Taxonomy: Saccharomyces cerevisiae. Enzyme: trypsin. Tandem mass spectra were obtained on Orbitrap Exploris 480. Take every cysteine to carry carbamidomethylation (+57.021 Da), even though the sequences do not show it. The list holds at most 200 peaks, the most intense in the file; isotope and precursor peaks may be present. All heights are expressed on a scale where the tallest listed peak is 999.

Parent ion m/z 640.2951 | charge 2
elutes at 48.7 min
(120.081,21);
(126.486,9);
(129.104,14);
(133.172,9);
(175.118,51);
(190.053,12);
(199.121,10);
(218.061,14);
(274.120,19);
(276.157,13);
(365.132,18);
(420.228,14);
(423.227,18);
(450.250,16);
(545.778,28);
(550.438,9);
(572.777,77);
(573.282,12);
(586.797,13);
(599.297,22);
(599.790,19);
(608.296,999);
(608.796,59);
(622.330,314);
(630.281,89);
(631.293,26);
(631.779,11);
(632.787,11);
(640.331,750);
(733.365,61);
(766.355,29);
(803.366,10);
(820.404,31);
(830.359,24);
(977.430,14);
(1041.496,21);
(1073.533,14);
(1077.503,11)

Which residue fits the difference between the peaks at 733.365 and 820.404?
Gap: 87.039 | Match: serine (S) | Residue mass: 87.032

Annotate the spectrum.
ion	m/z
y1 +R	175.118
y3 +FQ	450.250
y6 +PGE	733.365
y7 +S	820.404
y9(2+) +NR	545.778
b1 +[+42.0106]-M[+15.9949]	190.053
b7	830.359
b8 +F	977.430
y7-NH3	803.366
y9-NH3	1073.533
b7-CH4SO	766.355
precursor-H2O(2+)	631.293
precursor-NH3(2+)	631.779
imm. F	120.081

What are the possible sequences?
1. [+42.0106]-M[+15.9949]NRSPGEFQR, near certain

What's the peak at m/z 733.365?
mz=733.365; ion=y6; description=the last 6 residues (PGEFQR), charge 1+